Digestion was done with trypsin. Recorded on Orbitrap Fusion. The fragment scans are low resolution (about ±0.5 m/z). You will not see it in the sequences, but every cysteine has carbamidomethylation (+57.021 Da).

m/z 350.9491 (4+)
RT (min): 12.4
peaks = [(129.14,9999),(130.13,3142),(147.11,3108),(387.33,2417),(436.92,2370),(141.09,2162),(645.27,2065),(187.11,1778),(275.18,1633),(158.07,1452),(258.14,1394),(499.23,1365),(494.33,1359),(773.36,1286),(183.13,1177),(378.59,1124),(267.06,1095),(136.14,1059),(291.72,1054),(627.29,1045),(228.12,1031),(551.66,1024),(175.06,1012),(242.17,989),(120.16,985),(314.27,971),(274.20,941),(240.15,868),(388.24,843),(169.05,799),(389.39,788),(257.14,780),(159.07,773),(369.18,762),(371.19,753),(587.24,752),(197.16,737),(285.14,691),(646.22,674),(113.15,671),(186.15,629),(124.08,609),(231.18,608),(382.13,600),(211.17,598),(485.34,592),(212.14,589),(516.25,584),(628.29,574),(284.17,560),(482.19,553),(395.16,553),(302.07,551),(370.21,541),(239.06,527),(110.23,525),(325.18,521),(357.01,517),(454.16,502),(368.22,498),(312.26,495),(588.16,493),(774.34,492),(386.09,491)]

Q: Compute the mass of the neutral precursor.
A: 1399.767 Da, from (m/z − 1.00728) × 4.

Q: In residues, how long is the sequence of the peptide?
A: Length: 12 residues.

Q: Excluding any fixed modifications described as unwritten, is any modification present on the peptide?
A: No, none to report.

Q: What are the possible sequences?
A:
  LNADDVKEQIKK, probability 0.99

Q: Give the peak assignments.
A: 147.11: y1; 275.18: y2; 388.24: y3; 516.25: y4; 645.27: y5; 773.36: y6; 387.33: y6^2; 436.92: y7^2; 291.72: y7^3; 494.33: y8^2; 551.66: y9^2; 228.12: b2; 129.14: y1-H2O; 257.14: y2-H2O; 258.14: y2-NH3; 371.19: y3-NH3; 646.22: y5 13C; 774.34: y6 13C